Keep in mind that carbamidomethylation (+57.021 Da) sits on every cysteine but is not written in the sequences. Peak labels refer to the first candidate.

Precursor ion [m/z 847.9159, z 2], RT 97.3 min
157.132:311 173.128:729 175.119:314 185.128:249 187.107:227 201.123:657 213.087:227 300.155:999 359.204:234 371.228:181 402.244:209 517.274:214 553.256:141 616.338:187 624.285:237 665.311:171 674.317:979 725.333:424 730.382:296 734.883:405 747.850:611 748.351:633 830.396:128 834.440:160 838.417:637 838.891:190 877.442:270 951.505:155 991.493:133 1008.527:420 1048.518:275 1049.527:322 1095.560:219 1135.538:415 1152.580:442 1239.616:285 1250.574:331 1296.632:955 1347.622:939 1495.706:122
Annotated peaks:
- 175.119: y1 +R
- 402.244: y3 +NI
- 517.274: y4 +D
- 616.338: y5 +V
- 730.382: y6 +N
- 877.442: y7 +F
- 991.493: y8 +N
- 1048.518: y9 +G
- 1135.538: y10 +S
- 1250.574: y11 +D
- 1347.622: y12 +P
- 674.317: y12 2+
- 747.850: y13 2+ +F
- 201.123: b2 +SI
- 665.311: y12-H2O 2+
- 173.128: a2
- 213.087: int(PD)
- 748.351: y13 2+ isotope
- 1049.527: y9 isotope
Rank 1: SIFPDSGNFNVDNIR (90%)
Elemental formula: C74H111N21O25 | Calculated monoisotopic mass: 1693.8060 Da | Share of listed intensity explained: 53% | Order not fixed by the main ion series: S1-I2, N13-I14

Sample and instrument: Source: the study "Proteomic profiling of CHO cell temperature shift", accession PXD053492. Organism of origin: Cricetulus griseus. Sample conditions: strain: CHO-K1 (monoclonal antibody producing); material: cells; medium: SFM-II; treatment: temperature shift to 31 °C. Proteins were cut into peptides with trypsin. Setup: Orbitrap Eclipse, HCD.